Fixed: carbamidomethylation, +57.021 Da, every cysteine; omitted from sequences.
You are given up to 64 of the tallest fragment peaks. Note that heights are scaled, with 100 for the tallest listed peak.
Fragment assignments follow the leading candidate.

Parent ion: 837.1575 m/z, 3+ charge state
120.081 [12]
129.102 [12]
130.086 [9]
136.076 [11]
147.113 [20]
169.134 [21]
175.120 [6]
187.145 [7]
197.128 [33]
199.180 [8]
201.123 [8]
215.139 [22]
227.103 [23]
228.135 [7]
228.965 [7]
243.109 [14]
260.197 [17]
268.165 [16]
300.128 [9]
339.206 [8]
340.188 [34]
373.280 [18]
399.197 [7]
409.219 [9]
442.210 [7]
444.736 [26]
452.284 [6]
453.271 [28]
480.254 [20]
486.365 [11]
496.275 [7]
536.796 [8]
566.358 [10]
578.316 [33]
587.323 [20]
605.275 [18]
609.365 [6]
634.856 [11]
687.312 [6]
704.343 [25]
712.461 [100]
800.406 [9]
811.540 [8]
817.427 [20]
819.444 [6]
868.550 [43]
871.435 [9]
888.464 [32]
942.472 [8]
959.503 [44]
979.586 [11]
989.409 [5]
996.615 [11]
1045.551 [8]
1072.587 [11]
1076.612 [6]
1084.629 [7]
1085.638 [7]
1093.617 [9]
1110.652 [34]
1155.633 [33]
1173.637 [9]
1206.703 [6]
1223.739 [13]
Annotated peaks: 129.102 (y1-H2O), 130.086 (y1-NH3), 136.076 (Imm-Y), 147.113 (y1), 169.134 (a2), 187.145 (y3++), 197.128 (b2), 215.139 (int LT), 227.103 (int PE), 228.135 (int LN), 243.109 (int NQ), 260.197 (y2), 300.128 (int NQG), 340.188 (int PEI), 373.280 (y3), 399.197 (int NQGV), 442.210 (b4), 453.271 (int PEII), 486.365 (y4), 566.358 (int PEIII), 605.275 (b5), 687.312 (b6-NH3), 704.343 (b6), 712.461 (y6), 800.406 (b7-NH3), 817.427 (b7), 868.550 (y8), 871.435 (b8-NH3), 888.464 (b8), 942.472 (b9-NH3), 959.503 (b9), 979.586 (y9-NH3), 996.615 (y9), 1072.587 (b10), 1093.617 (y10-NH3), 1110.652 (y10), 1155.633 (b11-H2O), 1173.637 (b11), 1206.703 (y22++), 1223.739 (y11)
Suggested sequence: PVMNYVLAALTLLNQGVPEIIIK
Certainty: 0.99
Calculated monoisotopic mass: 2508.4390 Da
Precursor mass error: +4.7 ppm
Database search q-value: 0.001
Stretches of unproven order: M3-N4, G16-V17, P18-E19

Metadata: Recorded for this sample: organism: Metallosphaera javensis; material: whole cells; treatment: none (host monoculture). The proteins underwent trypsin digestion. Spectra were acquired by HCD fragmentation; the instrument was Orbitrap Exploris 480.